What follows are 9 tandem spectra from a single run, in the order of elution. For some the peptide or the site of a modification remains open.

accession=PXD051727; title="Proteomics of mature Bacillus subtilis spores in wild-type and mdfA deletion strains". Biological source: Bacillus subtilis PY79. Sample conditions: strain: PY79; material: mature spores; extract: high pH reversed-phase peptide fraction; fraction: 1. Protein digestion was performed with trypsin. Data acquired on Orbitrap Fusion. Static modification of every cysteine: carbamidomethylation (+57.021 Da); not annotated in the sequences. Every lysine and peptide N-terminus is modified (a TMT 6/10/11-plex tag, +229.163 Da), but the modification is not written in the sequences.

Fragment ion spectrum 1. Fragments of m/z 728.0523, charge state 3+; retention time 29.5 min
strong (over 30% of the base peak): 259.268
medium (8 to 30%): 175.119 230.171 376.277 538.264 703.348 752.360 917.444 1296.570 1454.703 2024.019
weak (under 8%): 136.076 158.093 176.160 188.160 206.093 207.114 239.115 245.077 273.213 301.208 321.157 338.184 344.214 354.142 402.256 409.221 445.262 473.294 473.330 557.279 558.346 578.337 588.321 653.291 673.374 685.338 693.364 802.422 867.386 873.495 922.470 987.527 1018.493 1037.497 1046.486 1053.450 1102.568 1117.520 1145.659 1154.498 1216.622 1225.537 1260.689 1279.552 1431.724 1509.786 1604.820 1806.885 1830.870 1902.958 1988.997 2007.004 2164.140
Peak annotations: tag ion at 230.171; y4-NH3++ at 338.184; b1 at 344.214; y1 at 376.277; b2 at 445.262; y2-H2O at 473.294; b3 at 558.346; y3 at 578.337; b4 at 673.374; y6 at 922.470; y7 at 1037.497; b6 at 1145.659; b7 at 1260.689; y9 at 1509.786; b10 at 1604.820; b12 at 1806.885
Assignment: NTLDKDN[Deamidated]TENSDK [0.80]; alternatively NTLDKDNTEN[Deamidated]SDK [0.10]
Too few site-determining ions to place the modification firmly.

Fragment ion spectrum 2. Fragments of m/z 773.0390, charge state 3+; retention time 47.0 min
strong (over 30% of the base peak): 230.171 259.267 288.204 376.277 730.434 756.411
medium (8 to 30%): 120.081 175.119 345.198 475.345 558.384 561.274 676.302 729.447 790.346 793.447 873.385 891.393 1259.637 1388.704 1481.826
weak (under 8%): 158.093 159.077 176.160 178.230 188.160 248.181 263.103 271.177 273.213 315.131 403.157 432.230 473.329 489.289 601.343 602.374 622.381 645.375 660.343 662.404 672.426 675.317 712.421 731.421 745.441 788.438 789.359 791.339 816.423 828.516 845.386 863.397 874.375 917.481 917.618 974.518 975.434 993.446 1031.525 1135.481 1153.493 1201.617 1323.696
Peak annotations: Imm-F at 120.081; tag ion at 230.171; b1 at 345.198; y1 at 376.277; b2 at 432.230; y2 at 475.345; y3-CH4SO at 558.384; b3 at 561.274; y3 at 622.381; y4-CH4SO at 672.426; b4 at 676.302; y5-CH4SO at 729.447; b5 at 790.346; y5 at 793.447; y6-CH4SO at 828.516; a6 at 863.397; b6-H2O at 873.385; b6 at 891.393; b8-H2O at 1135.481; b8 at 1153.493
Assignment: N[Deamidated]SEN[Deamidated]NTFDASNVGNM[Oxidation]VK [0.65]; alternatively N[Deamidated]SENN[Deamidated]TFDASNVGNM[Oxidation]VK [0.35]
Too few site-determining ions to place the modification firmly.

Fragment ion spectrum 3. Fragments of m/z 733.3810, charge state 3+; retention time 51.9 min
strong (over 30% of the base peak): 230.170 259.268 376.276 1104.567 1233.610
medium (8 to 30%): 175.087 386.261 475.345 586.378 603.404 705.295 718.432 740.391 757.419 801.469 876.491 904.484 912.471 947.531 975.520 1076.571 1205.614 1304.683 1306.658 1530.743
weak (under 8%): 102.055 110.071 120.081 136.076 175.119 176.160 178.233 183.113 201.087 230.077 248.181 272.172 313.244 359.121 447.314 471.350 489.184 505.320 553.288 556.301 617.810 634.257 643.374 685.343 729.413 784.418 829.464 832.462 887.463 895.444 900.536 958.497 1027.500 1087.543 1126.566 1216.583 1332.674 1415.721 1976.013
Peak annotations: Imm-E at 102.055; Imm-F at 120.081; int(AE) at 201.087; tag ion at 230.170; y1 at 376.276; y2 at 475.345; y3-NH3 at 586.378; y3 at 603.404; b3 at 643.374; y4 at 718.432; b4-NH3 at 740.391; b4 at 757.419; y5-CH4SO at 801.469; a5 at 876.491; b5-NH3 at 887.463; y6-CH4SO at 900.536; b5 at 904.484; a6 at 947.531; b6-NH3 at 958.497; b6 at 975.520; a7 at 1076.571; b7-NH3 at 1087.543; b7 at 1104.567; a8 at 1205.614; b8-NH3 at 1216.583; b8 at 1233.610; a9 at 1304.683; b9 at 1332.674; b10-CH4SO at 1415.721; b11-CH4SO at 1530.743
Assignment: RQENFAEEVM[Oxidation]N[Deamidated]QVK selected as M+1 [0.90]

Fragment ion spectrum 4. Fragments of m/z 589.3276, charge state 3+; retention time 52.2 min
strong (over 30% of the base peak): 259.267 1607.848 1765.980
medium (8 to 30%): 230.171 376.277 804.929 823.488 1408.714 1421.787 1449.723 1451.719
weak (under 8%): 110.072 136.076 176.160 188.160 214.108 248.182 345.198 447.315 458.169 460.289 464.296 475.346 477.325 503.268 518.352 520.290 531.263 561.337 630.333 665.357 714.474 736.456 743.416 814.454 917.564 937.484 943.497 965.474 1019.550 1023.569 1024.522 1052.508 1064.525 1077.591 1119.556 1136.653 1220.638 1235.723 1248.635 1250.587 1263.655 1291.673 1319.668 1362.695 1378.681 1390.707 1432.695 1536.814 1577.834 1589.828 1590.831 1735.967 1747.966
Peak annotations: tag ion at 230.171; b1 at 345.198; y1 at 376.277; y2 at 447.315; a3 at 503.268; y3 at 518.352; b3 at 531.263; b4 at 630.333; y5 at 714.474; b5 at 743.416; b6 at 814.454; a7 at 937.484; b7 at 965.474; y8 at 1023.569; a8 at 1024.522; b8 at 1052.508; y9 at 1136.653; a10 at 1220.638; y10 at 1235.723; b10 at 1248.635; a11 at 1291.673; b11 at 1319.668; b12 at 1390.707; y12 at 1421.787; prec at 1765.980
Assignment: DGEVLAESPVAAK, carrying a sodium ion in place of a proton (+21.982 Da) at an undetermined site [0.90]

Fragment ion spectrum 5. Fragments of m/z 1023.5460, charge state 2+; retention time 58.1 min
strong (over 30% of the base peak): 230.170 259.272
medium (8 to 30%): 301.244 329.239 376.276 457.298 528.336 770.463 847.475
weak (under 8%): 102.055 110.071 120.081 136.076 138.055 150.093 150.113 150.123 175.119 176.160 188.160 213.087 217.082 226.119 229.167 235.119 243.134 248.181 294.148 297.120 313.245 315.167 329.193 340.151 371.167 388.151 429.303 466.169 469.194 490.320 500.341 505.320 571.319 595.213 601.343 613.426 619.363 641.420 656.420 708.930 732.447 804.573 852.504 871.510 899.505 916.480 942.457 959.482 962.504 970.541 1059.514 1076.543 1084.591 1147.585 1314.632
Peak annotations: Imm-E at 102.055; tag ion at 230.170; a1 at 301.244; b1 at 329.239; y1 at 376.276; a2 at 429.303; b2 at 457.298; y2 at 490.320; a3 at 500.341; b3 at 528.336; a4 at 613.426; y3 at 619.363; b4 at 641.420; y4 at 732.447; b5 at 770.463; y5 at 847.475; a6 at 871.510; b6 at 899.505; y6 at 962.504; b7 at 970.541; y7-NH3 at 1059.514; y7 at 1076.543; b8 at 1084.591; y8 at 1147.585; b10 at 1314.632
Assignment: VQALEEANN[Deamidated]DLENK [0.99]

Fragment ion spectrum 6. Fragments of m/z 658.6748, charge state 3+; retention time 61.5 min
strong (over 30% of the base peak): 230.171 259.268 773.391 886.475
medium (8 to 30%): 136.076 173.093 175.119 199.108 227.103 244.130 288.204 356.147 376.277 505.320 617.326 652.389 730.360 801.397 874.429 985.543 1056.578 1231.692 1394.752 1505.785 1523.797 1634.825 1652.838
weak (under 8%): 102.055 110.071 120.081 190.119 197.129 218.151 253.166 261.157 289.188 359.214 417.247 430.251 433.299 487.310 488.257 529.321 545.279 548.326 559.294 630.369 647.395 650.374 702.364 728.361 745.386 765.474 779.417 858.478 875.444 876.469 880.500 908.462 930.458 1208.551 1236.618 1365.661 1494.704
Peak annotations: Imm-E at 102.055; Imm-F at 120.081; Imm-Y at 136.076; tag ion at 230.171; y2++ at 253.166; y1 at 376.277; b2 at 430.251; y2-H2O at 487.310; y2 at 505.320; b3 at 559.294; y3 at 652.389; a5 at 702.364; b5 at 730.360; y4 at 765.474; b6 at 801.397; y5 at 880.500
Assignment: AEEGNAQYDLFEK selected as M+2 [0.98]

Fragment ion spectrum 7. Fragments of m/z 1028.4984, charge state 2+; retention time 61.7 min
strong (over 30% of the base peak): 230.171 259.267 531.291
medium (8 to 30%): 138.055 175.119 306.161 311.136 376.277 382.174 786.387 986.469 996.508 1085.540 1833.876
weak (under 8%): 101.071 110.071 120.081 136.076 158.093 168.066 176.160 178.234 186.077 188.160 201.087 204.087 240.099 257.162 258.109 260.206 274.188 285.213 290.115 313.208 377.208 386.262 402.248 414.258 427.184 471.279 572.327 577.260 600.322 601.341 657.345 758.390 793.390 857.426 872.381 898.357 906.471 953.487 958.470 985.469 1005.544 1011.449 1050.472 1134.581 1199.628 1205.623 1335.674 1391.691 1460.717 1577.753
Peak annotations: Imm-Q at 101.071; Imm-F at 120.081; y1-NH3 at 158.093; y1 at 175.119; tag ion at 230.171; int(GEA-H2O) at 240.099; y2-NH3 at 257.162; int(GEA) at 258.109; y2 at 274.188; b1 at 377.208; y3 at 402.248; b2-CH4SO at 414.258; b3-CH4SO at 471.279; y4 at 531.291; b4-CH4SO at 600.322; b5-CH4SO at 657.345; b6-CH4SO at 786.387; y6 at 793.390; b7-CH4SO at 857.426; y7 at 906.471; b8-CH4SO at 986.469; y8 at 1005.544; b8 at 1050.472; b9-CH4SO at 1085.540; y9 at 1134.581; y10 at 1205.623; y12 at 1391.691; b12-CH4SO at 1460.717; y14 at 1577.753
Assignment: M[Oxidation]TGEGEAEVIFDEQVR selected as M+1 [0.99]

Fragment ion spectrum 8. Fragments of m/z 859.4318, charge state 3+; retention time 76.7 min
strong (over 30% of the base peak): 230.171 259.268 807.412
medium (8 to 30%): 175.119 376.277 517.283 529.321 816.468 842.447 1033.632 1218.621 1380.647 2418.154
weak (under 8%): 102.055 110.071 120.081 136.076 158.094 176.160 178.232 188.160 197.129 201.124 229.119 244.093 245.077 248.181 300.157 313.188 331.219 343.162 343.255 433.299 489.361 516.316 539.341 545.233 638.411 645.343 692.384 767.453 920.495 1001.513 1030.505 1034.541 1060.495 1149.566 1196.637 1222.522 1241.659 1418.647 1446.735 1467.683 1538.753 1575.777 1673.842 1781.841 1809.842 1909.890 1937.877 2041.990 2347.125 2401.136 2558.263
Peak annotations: Imm-E at 102.055; Imm-Y at 136.076; tag ion at 230.171; b1 at 331.219; y1 at 376.277; b3 at 517.283; y2 at 539.341; y3 at 638.411; b4 at 645.343; y4 at 767.453; b7 at 1001.513; y15++ at 1030.505; y8 at 1196.637; b10 at 1380.647; y10 at 1446.735; b11 at 1467.683; y11 at 1575.777; a14 at 1781.841; b14 at 1809.842; y15-H2O at 2041.990
Assignment: TADQIQDELDSVNEEVYK and a sodium ion in place of a proton (+21.982 Da), position not fixed by the fragments [0.90]

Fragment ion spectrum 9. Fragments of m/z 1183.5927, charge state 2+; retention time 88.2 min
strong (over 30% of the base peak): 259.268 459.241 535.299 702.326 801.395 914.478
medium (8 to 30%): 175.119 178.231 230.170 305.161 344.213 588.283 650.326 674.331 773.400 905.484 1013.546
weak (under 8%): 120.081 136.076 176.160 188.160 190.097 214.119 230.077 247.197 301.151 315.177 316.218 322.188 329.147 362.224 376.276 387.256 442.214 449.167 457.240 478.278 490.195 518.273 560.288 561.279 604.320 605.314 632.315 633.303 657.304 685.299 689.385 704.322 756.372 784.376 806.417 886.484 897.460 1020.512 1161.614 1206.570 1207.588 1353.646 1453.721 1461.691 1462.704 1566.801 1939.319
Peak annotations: Imm-F at 120.081; y1 at 175.119; int(NV) at 214.119; int(N[Deamidated]GG) at 230.077; tag ion at 230.170; y2-NH3 at 305.161; a1 at 316.218; y2 at 322.188; int(GVN[Deamidated]G) at 329.147; b1 at 344.213; b2-NH3 at 442.214; int(FGED) at 449.167; b2 at 459.241; y4 at 478.278; y5-NH3 at 518.273; y5 at 535.299; a3 at 560.288; b3 at 588.283; y6-NH3 at 633.303; y6 at 650.326; a4 at 674.331; b4-NH3 at 685.299; b4 at 702.326; a5 at 773.400; b5-NH3 at 784.376; b5 at 801.395; y8 at 806.417; a6 at 886.484; b6-NH3 at 897.460; y9 at 905.484; b6 at 914.478; b7 at 1013.546; y10 at 1020.512; y12 at 1206.570; y13 at 1353.646
Assignment: NDENVLVFGEDVGVN[Deamidated]GGVFR [0.99]